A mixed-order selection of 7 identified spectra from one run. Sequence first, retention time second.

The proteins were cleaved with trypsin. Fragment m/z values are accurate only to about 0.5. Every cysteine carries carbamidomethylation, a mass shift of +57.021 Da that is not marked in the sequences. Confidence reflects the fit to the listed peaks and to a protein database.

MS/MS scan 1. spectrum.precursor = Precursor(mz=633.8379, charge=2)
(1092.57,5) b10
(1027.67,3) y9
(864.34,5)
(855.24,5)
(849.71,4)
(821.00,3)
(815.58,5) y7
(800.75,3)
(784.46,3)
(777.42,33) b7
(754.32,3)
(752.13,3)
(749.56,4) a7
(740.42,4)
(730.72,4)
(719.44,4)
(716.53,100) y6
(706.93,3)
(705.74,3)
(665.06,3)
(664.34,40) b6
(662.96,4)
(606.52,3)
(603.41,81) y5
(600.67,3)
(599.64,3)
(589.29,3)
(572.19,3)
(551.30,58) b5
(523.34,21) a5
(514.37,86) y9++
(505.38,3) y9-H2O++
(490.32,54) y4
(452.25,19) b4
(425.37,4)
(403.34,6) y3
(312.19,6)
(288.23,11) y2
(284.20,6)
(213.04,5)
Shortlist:
#1 [Gln->pyro-Glu]-QQPDVIISDIR [confident, 99%]
RT (min): 60.0

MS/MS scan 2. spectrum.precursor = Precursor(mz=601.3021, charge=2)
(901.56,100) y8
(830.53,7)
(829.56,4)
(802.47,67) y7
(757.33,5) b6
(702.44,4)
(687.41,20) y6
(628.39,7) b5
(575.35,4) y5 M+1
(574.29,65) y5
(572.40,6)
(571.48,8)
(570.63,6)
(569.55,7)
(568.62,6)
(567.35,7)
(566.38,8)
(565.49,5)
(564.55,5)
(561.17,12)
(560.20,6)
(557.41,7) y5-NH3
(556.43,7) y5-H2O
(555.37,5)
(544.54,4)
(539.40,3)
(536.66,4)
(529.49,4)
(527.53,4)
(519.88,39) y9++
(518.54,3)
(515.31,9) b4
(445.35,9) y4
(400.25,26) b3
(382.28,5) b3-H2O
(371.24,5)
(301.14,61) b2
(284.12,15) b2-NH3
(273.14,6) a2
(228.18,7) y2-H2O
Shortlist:
#1 YHVDLEQAAR [confident, 99%]
RT (min): 34.1

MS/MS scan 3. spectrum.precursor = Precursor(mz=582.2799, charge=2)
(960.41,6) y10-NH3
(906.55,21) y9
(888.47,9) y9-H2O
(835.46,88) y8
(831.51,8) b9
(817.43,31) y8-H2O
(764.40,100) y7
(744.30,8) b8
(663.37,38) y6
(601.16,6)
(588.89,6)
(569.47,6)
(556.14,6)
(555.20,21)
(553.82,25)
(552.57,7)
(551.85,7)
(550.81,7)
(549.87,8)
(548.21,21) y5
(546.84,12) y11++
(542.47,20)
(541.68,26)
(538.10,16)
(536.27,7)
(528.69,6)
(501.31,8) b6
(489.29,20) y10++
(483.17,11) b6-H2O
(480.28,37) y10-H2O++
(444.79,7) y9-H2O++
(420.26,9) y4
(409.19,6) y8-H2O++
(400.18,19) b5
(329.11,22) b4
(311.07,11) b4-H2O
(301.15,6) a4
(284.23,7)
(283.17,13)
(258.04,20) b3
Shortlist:
#1 ADAAATDQSSVK [confident, 99%]
RT (min): 14.1

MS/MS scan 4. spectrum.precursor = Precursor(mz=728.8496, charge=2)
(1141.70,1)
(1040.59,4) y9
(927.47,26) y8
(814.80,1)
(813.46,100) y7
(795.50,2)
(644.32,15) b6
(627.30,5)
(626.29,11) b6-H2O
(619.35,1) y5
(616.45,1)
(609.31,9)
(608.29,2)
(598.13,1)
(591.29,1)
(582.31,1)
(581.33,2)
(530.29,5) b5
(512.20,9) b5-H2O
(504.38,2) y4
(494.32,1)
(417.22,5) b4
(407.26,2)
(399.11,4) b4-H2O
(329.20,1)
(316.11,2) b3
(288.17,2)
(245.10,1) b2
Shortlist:
#1 DEATLNPPDTDIR [confident, 99%]
RT (min): 41.5

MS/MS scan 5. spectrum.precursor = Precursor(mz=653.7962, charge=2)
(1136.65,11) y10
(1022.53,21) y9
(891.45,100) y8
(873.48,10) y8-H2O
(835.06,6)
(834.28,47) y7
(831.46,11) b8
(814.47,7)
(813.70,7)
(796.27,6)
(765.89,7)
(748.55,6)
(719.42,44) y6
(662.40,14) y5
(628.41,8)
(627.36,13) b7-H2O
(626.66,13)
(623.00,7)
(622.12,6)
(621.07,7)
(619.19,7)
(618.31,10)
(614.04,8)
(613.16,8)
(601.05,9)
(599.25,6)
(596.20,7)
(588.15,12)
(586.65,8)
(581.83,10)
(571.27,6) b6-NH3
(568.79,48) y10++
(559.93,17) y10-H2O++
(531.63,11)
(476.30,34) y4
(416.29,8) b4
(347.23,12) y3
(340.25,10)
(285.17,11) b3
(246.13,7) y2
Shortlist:
#1 GINMGDGWETAR [confident, 99%]
RT (min): 45.2

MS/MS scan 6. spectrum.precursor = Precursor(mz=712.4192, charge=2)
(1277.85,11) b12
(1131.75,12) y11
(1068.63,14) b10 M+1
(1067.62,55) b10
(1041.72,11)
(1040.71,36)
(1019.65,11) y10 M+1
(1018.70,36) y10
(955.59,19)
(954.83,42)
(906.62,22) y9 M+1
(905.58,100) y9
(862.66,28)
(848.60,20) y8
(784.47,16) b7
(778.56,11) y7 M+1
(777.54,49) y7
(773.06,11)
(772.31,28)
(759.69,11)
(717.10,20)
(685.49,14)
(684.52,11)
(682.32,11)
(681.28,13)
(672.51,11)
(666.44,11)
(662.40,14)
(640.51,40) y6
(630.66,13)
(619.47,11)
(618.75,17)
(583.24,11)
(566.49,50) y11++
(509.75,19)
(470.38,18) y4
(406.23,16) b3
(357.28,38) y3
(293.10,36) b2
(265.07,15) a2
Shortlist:
#1 YEILGAHGILPLK [confident, 99%]
RT (min): 60.4

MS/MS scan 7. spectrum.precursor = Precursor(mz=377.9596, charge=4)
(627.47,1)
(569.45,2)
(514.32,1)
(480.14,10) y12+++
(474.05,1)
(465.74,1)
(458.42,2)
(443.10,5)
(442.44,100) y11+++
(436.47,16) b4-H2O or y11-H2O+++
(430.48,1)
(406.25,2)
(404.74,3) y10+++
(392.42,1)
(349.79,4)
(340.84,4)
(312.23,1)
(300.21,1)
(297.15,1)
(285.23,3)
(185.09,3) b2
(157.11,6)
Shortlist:
#1 ALLRDEIEGTVHR [confident, 99%]
RT (min): 40.9